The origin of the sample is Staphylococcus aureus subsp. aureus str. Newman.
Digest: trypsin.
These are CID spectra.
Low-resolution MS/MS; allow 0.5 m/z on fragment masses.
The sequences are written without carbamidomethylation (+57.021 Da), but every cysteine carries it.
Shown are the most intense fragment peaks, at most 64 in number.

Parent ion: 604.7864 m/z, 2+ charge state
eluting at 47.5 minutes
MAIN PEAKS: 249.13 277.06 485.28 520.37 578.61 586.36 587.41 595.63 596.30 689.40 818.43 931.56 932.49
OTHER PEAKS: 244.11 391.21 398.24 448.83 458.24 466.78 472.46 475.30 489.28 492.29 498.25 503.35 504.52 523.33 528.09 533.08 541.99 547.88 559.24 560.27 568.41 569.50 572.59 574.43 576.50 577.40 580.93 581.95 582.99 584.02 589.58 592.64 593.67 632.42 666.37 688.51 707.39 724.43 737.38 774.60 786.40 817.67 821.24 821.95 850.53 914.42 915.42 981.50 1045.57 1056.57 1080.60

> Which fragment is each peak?
398.24	y4
485.28	y5
632.42	y6
689.40	y7
818.43	y8
932.49	y9
466.78	y9^2+
1045.57	y10
523.33	y10^2+
277.06	b2
391.21	b3
520.37	b4
724.43	b6
914.42	y9-H2O
915.42	y9-NH3
503.35	b4-NH3
559.24	b5-H2O
707.39	b6-NH3
249.13	a2
492.29	a4
595.63	precursor-H2O^2+
504.52	b4-NH3 iso1

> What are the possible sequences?
YLNEGFSGGEK(+8)
Certainty: very high
Other candidates: none found